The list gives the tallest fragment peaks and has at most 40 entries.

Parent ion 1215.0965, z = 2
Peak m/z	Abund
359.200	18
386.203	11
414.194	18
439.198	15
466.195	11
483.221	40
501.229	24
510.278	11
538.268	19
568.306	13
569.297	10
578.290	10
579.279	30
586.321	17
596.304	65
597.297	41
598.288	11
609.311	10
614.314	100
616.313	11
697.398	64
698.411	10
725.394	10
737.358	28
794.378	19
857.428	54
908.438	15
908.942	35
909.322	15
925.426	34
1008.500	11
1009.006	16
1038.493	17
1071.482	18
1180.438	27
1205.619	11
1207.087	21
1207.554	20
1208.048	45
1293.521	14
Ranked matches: {"ENGISIPYSYTSFIC(cam)PIQSPR": 0.90}
Formula: C109H165N27O34S | Calculated mass: 2428.1733 Da | Precursor error: +2.1 ppm | Intensity explained: 49% | Bond coverage: 6 of 20 | Neutral mass: 2428.178 Da
Annotation:
359.200 → y3
386.203 → a4
414.194 → b4
483.221 → b5-H2O
501.229 → b5
586.321 → a6
596.304 → b6-H2O
614.314 → b6
697.398 → y6
857.428 → y7
908.438 → y15(2+)
1008.500 → y17(2+)
1009.006 → y17(2+) 13C
1207.554 → b11-H2O

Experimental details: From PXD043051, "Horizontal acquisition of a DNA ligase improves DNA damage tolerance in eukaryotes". Sample source (organism): Adineta vaga. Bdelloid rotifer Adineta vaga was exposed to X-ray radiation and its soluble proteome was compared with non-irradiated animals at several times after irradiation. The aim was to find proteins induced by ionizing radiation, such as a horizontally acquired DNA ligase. Recorded for this sample: material: whole animal soluble protein extract. Cleavage enzyme: trypsin. Measured on timsTOF Pro.